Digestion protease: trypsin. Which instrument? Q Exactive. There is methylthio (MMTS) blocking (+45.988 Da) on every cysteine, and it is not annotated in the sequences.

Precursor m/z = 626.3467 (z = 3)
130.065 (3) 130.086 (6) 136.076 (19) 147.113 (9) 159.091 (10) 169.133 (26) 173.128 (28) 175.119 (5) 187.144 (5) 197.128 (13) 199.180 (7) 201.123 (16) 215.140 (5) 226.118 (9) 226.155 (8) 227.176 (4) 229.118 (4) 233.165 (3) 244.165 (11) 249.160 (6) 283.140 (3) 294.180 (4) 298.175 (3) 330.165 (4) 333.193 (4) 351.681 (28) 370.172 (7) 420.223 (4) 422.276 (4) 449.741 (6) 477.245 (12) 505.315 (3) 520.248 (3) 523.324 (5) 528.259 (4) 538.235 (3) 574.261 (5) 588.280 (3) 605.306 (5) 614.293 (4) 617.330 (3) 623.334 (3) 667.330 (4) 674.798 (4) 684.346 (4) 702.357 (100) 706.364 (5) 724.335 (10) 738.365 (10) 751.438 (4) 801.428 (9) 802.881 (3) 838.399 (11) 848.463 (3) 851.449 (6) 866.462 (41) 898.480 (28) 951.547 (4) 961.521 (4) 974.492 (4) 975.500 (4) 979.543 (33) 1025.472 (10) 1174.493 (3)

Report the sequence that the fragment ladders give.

Precursor m/z 626.3467 at 3+ works out to 1876.018 Da neutral mass.

Series: y; read from: C-terminus; start: water plus a proton (19.018):
y1 147.113: +128.095 = K
y2 333.193: +186.080 = W
y3 420.223: +87.030 = S
y4 477.245: +57.022 = G
y5 605.306: +128.061 = Q
y6 702.357: +97.051 = P
y7 801.428: +99.071 = V
y8 898.480: +97.052 = P
The last y ion falls 978.55 short of MH+, which corresponds to a stretch of undetermined residues

Beginning at a proton (1.007), read the b ions from the N-terminus:
b2 226.155: +225.148 = a mass that would fit K + P
b4 422.276: +196.121 = a mass that would fit P + V
b5 523.324: +101.048 = T
b7 751.438: +228.114 = a mass that would fit D + L/I, or E + V
b8 866.462: +115.024 = D
b9 979.543: +113.081 = L/I

Reading, N- to C-terminus: {225.148}{196.121}T{228.114}DLPVPQGSWK (unresolved stretches are given as masses). Leu and Ile weigh the same, so both are written L.

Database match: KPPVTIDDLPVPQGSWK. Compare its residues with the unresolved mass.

KP accounts for the 225.148 gap (calc. 225.148).
PV accounts for the 196.121 gap (calc. 196.121).
ID accounts for the 228.114 gap (calc. 228.111).
Calculated mass 1876.009 Da; observed 1876.018 Da.

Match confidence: firm
Peak assignments:
* 130.09 = y1-17
* 147.11 = y1
* 159.09 = Imm-W
* 169.13 = internal PV-28
* 173.13 = internal VT-28
* 187.14 = internal TI-28
* 197.13 = internal PV
* 201.12 = internal VT
* 215.14 = internal TI
* 226.12 = internal PQ
* 226.16 = b2
* 229.12 = internal ID
* 283.14 = internal PQG
* 294.18 = internal PPV
* 298.18 = internal PVT
* 330.17 = internal TID
* 333.19 = y2
* 351.68 = y6^2
* 370.17 = internal PQGS
* 420.22 = y3
* 422.28 = b4
* 449.74 = y8^2
* 477.25 = y4
* 505.32 = b5-18
* 523.32 = b5
* 588.28 = y5-17
* 605.31 = y5
* 684.35 = y6-18
* 702.36 = y6
* 751.44 = b7
* 801.43 = y7
* 848.46 = b8-18
* 866.46 = b8
* 898.48 = y8
* 951.55 = a9
* 961.52 = b9-18
* 979.54 = b9